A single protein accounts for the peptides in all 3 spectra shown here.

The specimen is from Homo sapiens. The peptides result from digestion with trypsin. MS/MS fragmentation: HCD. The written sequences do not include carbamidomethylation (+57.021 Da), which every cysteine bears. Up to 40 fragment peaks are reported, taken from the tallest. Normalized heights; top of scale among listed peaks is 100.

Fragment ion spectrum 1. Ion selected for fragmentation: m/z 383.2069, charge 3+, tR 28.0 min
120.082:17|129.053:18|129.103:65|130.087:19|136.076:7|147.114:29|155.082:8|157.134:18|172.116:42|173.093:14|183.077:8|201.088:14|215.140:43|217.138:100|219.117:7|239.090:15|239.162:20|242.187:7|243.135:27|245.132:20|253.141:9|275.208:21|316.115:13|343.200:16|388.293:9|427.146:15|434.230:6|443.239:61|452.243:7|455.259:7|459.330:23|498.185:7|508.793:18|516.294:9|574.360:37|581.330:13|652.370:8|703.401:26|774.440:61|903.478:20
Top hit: MLEAEN[Deamidated]ALKK
How sure: 0.99
Not ruled out: n/a
Peak assignments: y1-H2O at 129.103; y1-NH3 at 130.087; y1 at 147.114; int(EA-CO) at 173.093; int(EA-H2O) at 183.077; int(EA) at 201.088; int(LE-CO) at 215.140; a2 at 217.138; int(LK) at 242.187; int(LE) at 243.135; b2 at 245.132; y2 at 275.208; int(AEN[Deamidated]) at 316.115; y6-H2O^2 at 343.200; y3 at 388.293; y8-H2O^2 at 443.239; y8^2 at 452.243; y4 at 459.330; y9^2 at 508.793; y5 at 574.360; y6 at 703.401; y7 at 774.440; y8 at 903.478

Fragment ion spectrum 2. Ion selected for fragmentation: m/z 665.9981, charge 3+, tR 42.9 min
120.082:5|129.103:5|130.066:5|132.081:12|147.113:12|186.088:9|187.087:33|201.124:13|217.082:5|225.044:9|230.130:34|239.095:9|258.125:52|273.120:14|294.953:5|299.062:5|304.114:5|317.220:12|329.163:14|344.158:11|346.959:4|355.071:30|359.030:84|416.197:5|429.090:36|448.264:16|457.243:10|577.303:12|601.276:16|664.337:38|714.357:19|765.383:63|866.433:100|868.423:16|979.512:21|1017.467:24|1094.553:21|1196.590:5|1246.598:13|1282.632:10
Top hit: AWASGQLSTDITTSEMGLK
How sure: 0.99
Not ruled out: n/a
Peak assignments: y1-H2O at 129.103; y1 at 147.113; int(GQ) at 186.088; int(LS) at 201.124; int(TD) at 217.082; a2 at 230.130; b2 at 258.125; int(SGQ) at 273.120; int(STD) at 304.114; y3 at 317.220; b3 at 329.163; int(ASGQ) at 344.158; b4 at 416.197; y4 at 448.264; y5 at 577.303; b6 at 601.276; y6 at 664.337; b7 at 714.357; y7 at 765.383; y8 at 866.433; y9 at 979.512; b10 at 1017.467; y10 at 1094.553; y12 at 1282.632

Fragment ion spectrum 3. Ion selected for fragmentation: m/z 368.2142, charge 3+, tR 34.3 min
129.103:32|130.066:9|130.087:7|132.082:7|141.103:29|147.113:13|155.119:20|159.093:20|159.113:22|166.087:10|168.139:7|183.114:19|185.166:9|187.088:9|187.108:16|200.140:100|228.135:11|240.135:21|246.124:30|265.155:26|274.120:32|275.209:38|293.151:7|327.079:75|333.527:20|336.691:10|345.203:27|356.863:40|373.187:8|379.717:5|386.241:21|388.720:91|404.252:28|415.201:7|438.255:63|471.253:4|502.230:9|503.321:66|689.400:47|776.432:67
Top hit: NIVSWVEKK
How sure: 0.99
Not ruled out: n/a
Peak assignments: y1-H2O at 129.103; y1-NH3 at 130.087; y1 at 147.113; immonium W at 159.093; int(VS-CO) at 159.113; int(VS) at 187.108; a2 at 200.140; b2 at 228.135; int(SW-CO) at 246.124; int(SW) at 274.120; y2 at 275.209; y5-NH3^2 at 336.691; y5^2 at 345.203; int(VSW) at 373.187; y6-H2O^2 at 379.717; y3-H2O at 386.241; y6^2 at 388.720; y3 at 404.252; int(WVE) at 415.201; y7^2 at 438.255; int(SWVE) at 502.230; y4 at 503.321; y5 at 689.400; y6 at 776.432

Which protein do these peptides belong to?
Rho GTPase-activating protein 29 (ARHGAP29, Q52LW3).

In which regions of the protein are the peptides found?
AWASGQLSTDITTSEMGLK (14-32), NIVSWVEKK (221-229), MLEAENALKK (318-327).

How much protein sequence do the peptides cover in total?
38 of its 1261 residues (3%).